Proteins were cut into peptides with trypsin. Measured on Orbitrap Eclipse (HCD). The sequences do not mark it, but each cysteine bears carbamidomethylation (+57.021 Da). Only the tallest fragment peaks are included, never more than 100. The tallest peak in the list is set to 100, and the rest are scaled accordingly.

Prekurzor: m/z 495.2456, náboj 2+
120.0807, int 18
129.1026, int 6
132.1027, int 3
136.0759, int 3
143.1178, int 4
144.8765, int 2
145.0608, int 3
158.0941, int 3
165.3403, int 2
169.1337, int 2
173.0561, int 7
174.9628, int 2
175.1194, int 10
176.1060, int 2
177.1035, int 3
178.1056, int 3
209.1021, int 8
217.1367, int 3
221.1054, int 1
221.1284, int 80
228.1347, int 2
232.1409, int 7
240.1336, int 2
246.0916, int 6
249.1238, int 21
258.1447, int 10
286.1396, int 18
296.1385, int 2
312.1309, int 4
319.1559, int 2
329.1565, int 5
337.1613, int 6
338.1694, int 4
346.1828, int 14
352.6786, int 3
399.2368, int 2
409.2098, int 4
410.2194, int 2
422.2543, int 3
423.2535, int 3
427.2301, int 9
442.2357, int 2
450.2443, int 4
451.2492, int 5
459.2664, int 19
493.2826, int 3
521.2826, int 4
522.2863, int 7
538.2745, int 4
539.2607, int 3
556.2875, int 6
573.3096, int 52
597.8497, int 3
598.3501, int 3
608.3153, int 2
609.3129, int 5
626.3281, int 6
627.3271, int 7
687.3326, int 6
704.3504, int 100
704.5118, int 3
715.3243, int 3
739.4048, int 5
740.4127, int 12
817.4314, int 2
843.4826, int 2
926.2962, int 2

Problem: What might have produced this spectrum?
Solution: DGIMNLNGR
Certainty: 99%

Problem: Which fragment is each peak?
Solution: a2 145.0608, y1-NH3 158.0941, b2 173.0561, y1 175.1194, int NL 228.1347, y2 232.1409, int MN 246.0916, a3 258.1447, b3 286.1396, y3-NH3 329.1565, y3 346.1828, y6 2+ 352.6786, y4-NH3 442.2357, y4 459.2664, y5-NH3 556.2875, y5 573.3096, y6 704.3504, y7 817.4314